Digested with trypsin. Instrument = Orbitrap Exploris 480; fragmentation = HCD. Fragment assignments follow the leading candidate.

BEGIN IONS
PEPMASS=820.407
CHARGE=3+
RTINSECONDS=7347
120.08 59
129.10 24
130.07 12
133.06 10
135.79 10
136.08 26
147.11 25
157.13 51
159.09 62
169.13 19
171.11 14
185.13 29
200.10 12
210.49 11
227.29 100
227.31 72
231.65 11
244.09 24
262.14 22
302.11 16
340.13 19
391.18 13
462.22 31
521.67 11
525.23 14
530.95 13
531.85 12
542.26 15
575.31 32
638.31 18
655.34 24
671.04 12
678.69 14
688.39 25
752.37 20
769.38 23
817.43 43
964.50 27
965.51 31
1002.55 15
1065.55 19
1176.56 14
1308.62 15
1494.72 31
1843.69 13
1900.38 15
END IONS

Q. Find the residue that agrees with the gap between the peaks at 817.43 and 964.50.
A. A difference of 147.07 is observed; it matches phenylalanine (F), residue mass 147.07.

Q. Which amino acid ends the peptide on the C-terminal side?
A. K, that is, lysine.

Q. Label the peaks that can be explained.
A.
147.11: y1 +K
262.14: y2 +D
391.18: y3 +E
462.22: y4 +A
575.31: y5 +I
688.39: y6 +L
817.43: y7 +E
964.50: y8 +F
1065.55: y9 +T
1308.62: y11 +DQ
1494.72: y12 +W
185.13: b2 +AI
542.26: b5 +ENN
655.34: b6 +L
769.38: b7 +N
965.51: b9 +PV
129.10: y1-H2O
525.23: b5-NH3
638.31: b6-NH3
752.37: b7-NH3
157.13: a2
244.09: int(EN)
302.11: int(WD)
120.08: imm(F)
159.09: imm(W)

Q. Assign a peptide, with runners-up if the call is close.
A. AIENNLNPVWDQTFELIAEDK
Match confidence: 0.99
Lower-ranked matches: none